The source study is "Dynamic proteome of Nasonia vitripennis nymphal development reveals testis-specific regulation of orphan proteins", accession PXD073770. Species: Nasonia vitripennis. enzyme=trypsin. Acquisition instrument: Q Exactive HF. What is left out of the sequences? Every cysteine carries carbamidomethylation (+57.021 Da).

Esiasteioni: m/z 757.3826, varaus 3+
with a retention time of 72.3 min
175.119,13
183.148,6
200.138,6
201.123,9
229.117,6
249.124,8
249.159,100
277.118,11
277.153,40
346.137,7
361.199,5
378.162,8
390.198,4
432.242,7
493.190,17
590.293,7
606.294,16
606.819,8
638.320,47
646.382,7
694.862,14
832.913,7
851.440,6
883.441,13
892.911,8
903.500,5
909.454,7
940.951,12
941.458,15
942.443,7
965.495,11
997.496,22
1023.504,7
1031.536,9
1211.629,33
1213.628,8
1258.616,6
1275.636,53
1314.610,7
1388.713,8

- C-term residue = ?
  R (arginine).

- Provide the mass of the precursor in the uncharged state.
  With 1.00728 as the proton mass, (m/z − 1.00728) × 3 = 2269.126 Da.

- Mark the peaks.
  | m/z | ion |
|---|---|
| 175.119 | y1 |
| 646.382 | y5 |
| 903.500 | y7 |
| 1031.536 | y8 |
| 1275.636 | y10 |
| 638.320 | y10 2+ |
| 1388.713 | y11 |
| 694.862 | y11 2+ |
| 832.913 | y13 2+ |
| 883.441 | y14 2+ |
| 940.951 | y15 2+ |
| 997.496 | y16 2+ |
| 277.153 | b2 |
| 1211.629 | y10-CH4SO |
| 1258.616 | y10-NH3 |
| 851.440 | y14-CH4SO 2+ |
| 965.495 | y16-CH4SO 2+ |
| 249.159 | a2 |
| 201.123 | internal ID-CO |
| 229.117 | internal ID |
| 249.124 | internal TF |
| 277.118 | internal FE |
| 378.162 | internal TFE |
| 493.190 | internal DTFE |
| 941.458 | y15 2+ iso1 |

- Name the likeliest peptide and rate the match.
  YIIDTFELPM(+15.99)QQEELTKR
Est. probability: 0.99
Not ruled out: none